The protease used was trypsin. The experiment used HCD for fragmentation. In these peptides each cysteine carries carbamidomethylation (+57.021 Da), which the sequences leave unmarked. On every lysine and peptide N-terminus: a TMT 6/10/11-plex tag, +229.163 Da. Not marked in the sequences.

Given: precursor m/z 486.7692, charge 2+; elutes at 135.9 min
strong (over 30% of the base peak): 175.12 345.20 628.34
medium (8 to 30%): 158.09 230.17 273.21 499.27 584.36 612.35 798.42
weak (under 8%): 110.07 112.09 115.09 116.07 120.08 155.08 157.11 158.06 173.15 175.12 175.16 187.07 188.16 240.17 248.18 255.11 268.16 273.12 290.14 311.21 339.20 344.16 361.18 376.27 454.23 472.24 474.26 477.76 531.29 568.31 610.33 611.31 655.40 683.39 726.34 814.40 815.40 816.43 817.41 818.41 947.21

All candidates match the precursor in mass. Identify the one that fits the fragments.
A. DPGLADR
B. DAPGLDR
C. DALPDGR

DPGLADR (A). b and y ions that find a matching peak: 11 for A, 6 for B and 4 for C.

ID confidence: very strong
Annotation: [(175.12, "y1+"), (290.14, "y2+"), (361.18, "y3+"), (474.26, "y4+"), (531.29, "y5+"), (628.34, "y6+"), (345.20, "b1+"), (499.27, "b3+"), (612.35, "b4+"), (683.39, "b5+"), (798.42, "b6+"), (157.11, "y1-H2O+"), (158.09, "y1-NH3+"), (273.12, "y2-NH3+"), (344.16, "y3-NH3+"), (610.33, "y6-H2O+"), (611.31, "y6-NH3+"), (584.36, "a4+"), (655.40, "a5+"), (477.76, "precursor-H2O++"), (155.08, "int(PG)"), (187.07, "int(AD)"), (268.16, "int(PGL)"), (339.20, "int(PGLA)"), (454.23, "int(PGLAD)"), (112.09, "imm. R-NH3"), (230.17, "cleaved tag")]